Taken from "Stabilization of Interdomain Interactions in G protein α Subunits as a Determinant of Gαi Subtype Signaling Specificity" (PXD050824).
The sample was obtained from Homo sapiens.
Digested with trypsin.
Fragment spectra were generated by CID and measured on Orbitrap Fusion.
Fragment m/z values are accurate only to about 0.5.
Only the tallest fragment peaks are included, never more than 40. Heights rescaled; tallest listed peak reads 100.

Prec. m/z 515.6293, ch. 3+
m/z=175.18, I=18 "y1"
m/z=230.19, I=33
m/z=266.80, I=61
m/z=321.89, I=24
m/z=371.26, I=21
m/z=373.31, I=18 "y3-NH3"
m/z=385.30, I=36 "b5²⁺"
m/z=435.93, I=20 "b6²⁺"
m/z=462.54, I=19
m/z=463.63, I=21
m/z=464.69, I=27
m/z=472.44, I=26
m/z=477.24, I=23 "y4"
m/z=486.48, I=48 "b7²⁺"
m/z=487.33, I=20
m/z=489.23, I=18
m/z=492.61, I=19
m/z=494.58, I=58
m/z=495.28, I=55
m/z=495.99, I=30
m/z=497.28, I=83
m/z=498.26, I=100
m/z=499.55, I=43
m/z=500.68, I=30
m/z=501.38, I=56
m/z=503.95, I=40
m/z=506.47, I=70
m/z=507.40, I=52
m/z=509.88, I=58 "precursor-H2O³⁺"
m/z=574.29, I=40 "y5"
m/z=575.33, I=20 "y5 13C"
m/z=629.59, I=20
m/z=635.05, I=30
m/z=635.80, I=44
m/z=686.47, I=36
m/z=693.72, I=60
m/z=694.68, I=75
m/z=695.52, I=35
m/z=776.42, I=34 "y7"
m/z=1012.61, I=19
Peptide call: (tmt)-RANVVTTPSTNR (high, 95%)
Monoisotopic mass: 1543.8633 Da | Matched intensity: 20% | Backbone bonds with an ion: 5 of 11 | Order taken from the database: R1-V5, S9-N11